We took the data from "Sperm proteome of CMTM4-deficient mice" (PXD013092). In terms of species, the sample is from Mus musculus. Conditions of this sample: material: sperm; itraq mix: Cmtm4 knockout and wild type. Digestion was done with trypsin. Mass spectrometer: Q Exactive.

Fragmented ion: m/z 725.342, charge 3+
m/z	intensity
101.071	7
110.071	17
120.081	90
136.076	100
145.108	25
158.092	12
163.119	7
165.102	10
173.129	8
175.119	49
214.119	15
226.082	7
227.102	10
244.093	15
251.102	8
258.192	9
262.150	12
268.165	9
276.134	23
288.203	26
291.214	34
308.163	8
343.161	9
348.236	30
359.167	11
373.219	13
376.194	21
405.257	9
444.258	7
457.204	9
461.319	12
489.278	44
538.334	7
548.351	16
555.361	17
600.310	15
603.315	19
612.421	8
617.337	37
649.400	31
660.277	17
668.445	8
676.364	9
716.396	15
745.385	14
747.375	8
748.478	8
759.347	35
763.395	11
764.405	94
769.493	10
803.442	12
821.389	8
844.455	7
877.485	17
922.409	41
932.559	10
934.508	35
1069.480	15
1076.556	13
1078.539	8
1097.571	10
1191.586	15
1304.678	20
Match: VNENVDGSFDYGIFQINSR (prob. 99%)
Modified residues: none
Formula: C95H140N26O33
Monoisotopic mass: 2173.0076 Da
Cleavages seen: 12 of 18
Species: Mus musculus
Measured neutral mass: 2173.004 Da
Residues the ladder does not order: V1-N2, V5-D10
Identified fragments: {"175.119": "y1", "262.150": "y2", "376.194": "y3", "489.278": "y4", "617.337": "y5", "764.405": "y6", "877.485": "y7", "934.508": "y8", "1097.571": "y9", "214.119": "b2", "343.161": "b3", "457.204": "b4", "158.092": "y1-NH3", "359.167": "y3-NH3", "600.310": "y5-NH3", "747.375": "y6-NH3", "226.082": "NE-H2O internal", "244.093": "NE internal", "276.134": "FQ internal", "101.071": "Q immonium", "120.081": "F immonium", "136.076": "Y immonium"}